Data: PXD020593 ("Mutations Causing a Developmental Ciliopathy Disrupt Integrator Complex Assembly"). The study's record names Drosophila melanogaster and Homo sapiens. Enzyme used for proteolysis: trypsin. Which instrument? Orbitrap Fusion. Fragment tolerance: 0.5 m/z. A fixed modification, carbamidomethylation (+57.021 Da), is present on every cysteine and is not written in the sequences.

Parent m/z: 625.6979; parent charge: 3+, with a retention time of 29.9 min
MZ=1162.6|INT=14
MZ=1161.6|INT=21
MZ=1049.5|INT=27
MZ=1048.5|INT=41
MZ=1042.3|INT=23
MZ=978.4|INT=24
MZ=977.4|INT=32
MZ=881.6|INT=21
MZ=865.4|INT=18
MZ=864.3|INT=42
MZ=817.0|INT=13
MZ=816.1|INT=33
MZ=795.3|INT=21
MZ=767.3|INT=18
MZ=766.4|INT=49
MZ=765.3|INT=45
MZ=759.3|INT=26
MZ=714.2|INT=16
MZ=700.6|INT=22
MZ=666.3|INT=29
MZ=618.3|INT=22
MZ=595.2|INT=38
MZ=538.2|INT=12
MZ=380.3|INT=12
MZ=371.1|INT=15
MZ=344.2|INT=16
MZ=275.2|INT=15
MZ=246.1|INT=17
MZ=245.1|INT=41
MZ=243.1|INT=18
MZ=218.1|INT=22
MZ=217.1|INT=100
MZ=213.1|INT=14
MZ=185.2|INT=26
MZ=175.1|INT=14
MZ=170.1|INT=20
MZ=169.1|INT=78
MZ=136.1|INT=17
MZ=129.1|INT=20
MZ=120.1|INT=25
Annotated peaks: 275.2 -> y2+ +KK | 618.3 -> y5+ +TEL | 765.3 -> y6+ +F | 864.3 -> y7+ +V | 977.4 -> y8+ +L | 1048.5 -> y9+ +A | 1161.6 -> y10+ +L | 766.4 -> y13++ +NQQ | 816.1 -> y14++ +V | 881.6 -> y15++ +M | 245.1 -> b2+ +IM | 344.2 -> b3+ +V | 714.2 -> b6+ +NQQ | 371.1 -> y3-NH3+ | 217.1 -> a2+ | 120.1 -> F immonium | 865.4 -> y7+ M+1 | 978.4 -> y8+ M+1 | 1049.5 -> y9+ M+1 | 1162.6 -> y10+ M+1
Proposed sequence: IMVNQQLALVFTELKK
Est. probability: 99%
PTMs: none; Theoretical neutral mass: 1874.0699 Da; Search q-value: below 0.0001; Precursor neutral mass: 1874.072 Da; Order taken from the database: N4-Q6, T12-L14